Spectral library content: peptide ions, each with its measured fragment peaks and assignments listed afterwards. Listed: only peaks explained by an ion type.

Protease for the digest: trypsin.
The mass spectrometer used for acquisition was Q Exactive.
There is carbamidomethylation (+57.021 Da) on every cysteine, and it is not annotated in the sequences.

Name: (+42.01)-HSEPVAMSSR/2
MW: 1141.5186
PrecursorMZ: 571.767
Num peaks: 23
152.0820 100 a1
158.0926 12 y1-17
169.1336 6 internal PV-28
175.1191 46 y1
180.0768 10 b1
197.1279 4 internal PV
239.1148 5 a2
245.1251 5 y2-17
249.0983 18 b2-18
267.1086 15 b2
268.1660 10 internal PVA
332.1562 4 b6^2
378.1406 9 b3-18
396.1517 5 b3
399.2084 5 internal PVAM
551.2609 7 y5
650.3355 4 y6
729.3671 4 y7-18
730.3536 5 y7-17
747.3817 69 y7
858.4138 9 y8-18
876.4250 30 y8
963.4556 37 y9
Confidence: 85%

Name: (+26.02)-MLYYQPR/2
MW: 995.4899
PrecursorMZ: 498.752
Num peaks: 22
130.0684 100 a1
136.0756 17 immonium Y
158.0634 14 b1
158.0921 5 y1-17
175.1190 9 y1
198.1243 2 internal QP-28
226.1184 29 internal QP
243.1524 28 a2
255.1451 27 y2-17
271.1473 12 b2
272.1716 16 y2
277.1544 2 internal LY
292.1294 4 internal YQ
299.1386 8 internal YY-28
327.1328 4 internal YY
383.2013 3 y3-17
400.2300 6 y3
455.1944 2 internal YYQ
563.2916 23 y4
709.3351 2 y5-17
726.3565 49 y5
839.4395 7 y6
Confidence: 90%

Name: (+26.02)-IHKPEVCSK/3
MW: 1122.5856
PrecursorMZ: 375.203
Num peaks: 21
129.1023 100 y1-18
130.0863 35 y1-17
133.0432 21 immonium C(cam)
140.1068 5 b1
147.1130 31 y1
216.1345 9 y2-18
234.1451 29 y2
249.1710 60 a2
277.1659 27 b2
326.1701 14 internal PEV
360.1720 5 y6^2
365.7149 4 b6^2
377.1488 4 y3-17
394.1755 42 y3
405.2602 6 b3
424.2229 4 y7^2
486.2004 6 internal PEVC
493.2433 21 y4
604.2770 6 y5-18
622.2870 8 y5
719.3406 34 y6
Confidence: 85%

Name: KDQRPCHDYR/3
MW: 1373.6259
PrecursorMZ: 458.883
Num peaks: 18
136.0759 7 immonium Y
158.0928 6 y1-17
175.1192 22 y1
226.1190 6 b2-18
227.1027 3 b2-17
244.1298 4 b2
321.1558 10 y2-17
338.1825 100 y2
400.1948 4 internal DQR
424.1813 1 y6^2
453.2059 5 y3
510.1732 6 internal PCHD
557.2537 4 y8-18^2
557.7422 5 y8-17^2
566.2574 30 y8^2
615.2623 3 y9-17^2
623.7648 7 y9^2
847.3511 18 y6
Confidence: 99%